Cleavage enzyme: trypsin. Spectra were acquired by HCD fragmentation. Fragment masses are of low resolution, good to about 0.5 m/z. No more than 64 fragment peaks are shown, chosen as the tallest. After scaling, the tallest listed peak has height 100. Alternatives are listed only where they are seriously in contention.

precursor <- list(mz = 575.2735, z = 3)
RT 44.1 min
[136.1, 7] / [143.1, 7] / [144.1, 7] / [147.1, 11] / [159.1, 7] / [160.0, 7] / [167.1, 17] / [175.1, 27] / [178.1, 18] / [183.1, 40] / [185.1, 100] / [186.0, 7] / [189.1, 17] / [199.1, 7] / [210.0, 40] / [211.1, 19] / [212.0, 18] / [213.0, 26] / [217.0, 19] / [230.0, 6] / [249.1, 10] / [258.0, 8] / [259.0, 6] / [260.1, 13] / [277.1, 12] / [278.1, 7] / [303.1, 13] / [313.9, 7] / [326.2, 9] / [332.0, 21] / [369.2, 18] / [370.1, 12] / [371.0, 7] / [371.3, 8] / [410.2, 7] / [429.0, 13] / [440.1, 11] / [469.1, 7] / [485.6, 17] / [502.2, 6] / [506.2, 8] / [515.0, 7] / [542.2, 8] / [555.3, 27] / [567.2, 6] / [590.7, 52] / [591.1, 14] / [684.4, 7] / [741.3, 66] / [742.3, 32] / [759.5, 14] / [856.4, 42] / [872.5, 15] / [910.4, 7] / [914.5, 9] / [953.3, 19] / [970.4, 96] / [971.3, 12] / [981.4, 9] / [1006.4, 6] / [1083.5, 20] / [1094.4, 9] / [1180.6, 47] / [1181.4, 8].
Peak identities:
159.1 → Imm-W
175.1 → y1
185.1 → a2
213.0 → b2
369.2 → y2
485.6 → y7++
542.2 → y8++
555.3 → y3
590.7 → y9++
684.4 → y4
741.3 → y5
742.3 → y5 isotope
856.4 → y6
970.4 → y7
971.3 → y7 isotope
1083.5 → y8
1180.6 → y9
1181.4 → y9 isotope
Ranked matches: {"LVSEDPINDGEWH[+57.0215]R": 0.90}
Mods: carbamidomethylation on H13 | Chemical formula: C74H110N22O26 | Error: +1.5 ppm | Cleavages seen: 10 of 13